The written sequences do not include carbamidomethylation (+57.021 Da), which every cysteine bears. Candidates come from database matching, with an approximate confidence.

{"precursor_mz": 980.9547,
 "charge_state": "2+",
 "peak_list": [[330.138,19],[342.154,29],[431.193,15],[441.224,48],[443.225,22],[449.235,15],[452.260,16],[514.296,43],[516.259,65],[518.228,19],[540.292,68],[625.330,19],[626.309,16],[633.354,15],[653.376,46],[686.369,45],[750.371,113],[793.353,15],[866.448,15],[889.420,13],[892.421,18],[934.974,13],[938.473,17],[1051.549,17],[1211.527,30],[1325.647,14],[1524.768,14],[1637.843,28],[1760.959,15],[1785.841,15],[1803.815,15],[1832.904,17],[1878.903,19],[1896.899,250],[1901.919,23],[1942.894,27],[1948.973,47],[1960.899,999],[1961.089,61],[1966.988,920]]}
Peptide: SPM(+15.99)VSFGAVGFDPHPPM(+15.99)R [high, 90%]
Modifications: oxidation on M3 and oxidation on M17
Theoretical neutral mass: 1959.8971 Da
Explained intensity: 41%
Backbone bonds with an ion: 6 of 17
Protein's organism: Mus musculus
Stretches of unproven order: S1-V4, F6-A8, G10-D12, P13-H14, P15-R18
Peak assignments:
* 431.193 = b4
* 452.260 = y4-CH4SO
* 516.259 = y4
* 518.228 = b5
* 686.369 = y6-CH4SO
* 750.371 = y6
* 793.353 = b8
* 892.421 = b9
* 1211.527 = b12
* 1960.899 = precursor

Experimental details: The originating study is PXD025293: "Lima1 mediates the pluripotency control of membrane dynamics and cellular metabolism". Taxonomy: Mus musculus. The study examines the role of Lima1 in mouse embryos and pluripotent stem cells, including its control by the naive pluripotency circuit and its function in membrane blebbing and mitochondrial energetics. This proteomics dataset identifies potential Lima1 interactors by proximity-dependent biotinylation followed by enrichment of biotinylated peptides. Proteolytic enzyme: trypsin. The instrument in this experiment was timsTOF Pro. Multiply charged fragments may be listed at their singly charged m/z, since the data were charge-deconvoluted.